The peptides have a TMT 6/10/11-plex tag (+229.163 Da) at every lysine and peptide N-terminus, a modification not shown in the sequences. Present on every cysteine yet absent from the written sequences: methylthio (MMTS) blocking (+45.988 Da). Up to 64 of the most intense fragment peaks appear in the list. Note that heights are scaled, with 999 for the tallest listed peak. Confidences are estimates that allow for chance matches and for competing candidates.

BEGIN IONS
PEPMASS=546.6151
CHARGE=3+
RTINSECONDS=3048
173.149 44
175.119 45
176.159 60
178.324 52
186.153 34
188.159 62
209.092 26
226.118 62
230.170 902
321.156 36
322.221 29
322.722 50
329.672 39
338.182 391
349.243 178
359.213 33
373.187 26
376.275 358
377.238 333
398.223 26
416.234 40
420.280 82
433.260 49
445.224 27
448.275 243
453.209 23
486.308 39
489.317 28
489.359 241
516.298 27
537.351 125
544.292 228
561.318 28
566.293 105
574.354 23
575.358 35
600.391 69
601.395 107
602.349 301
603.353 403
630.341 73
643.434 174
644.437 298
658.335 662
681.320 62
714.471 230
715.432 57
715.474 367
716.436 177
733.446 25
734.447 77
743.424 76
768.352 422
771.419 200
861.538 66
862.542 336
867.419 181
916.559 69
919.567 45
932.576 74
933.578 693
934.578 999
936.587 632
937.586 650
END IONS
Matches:
1) EGQNLVSDIDYR, probability 99%
Mods: only the fixed ones
Molecular formula: C67[13C]4H113N18[15N]O25
Share of listed intensity explained: 30%
Identified fragments: y1 at 175.119; whole tag at 230.170; y2-17 at 321.156; y2 at 338.182; b1 at 359.213; b2-18 at 398.223; b2 at 416.234; y3 at 453.209; a3 at 516.298; b3 at 544.292; y4 at 566.293; a4 at 630.341; b4 at 658.335; y5 at 681.320; a5 at 743.424; y6 at 768.352; b5 at 771.419; y7 at 867.419

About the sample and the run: The origin of the sample is Mus musculus. Sample conditions: strain: C57BL/6J; material: quadriceps muscle; extract: TiO2 phosphopeptide enrichment (acetyl-lysine flow-through); sex: female; mixed groups: young, aged, aged + Corylin, pooled reference. Enzyme used for proteolysis: trypsin. The mass spectrometer used for acquisition was Orbitrap Fusion Lumos.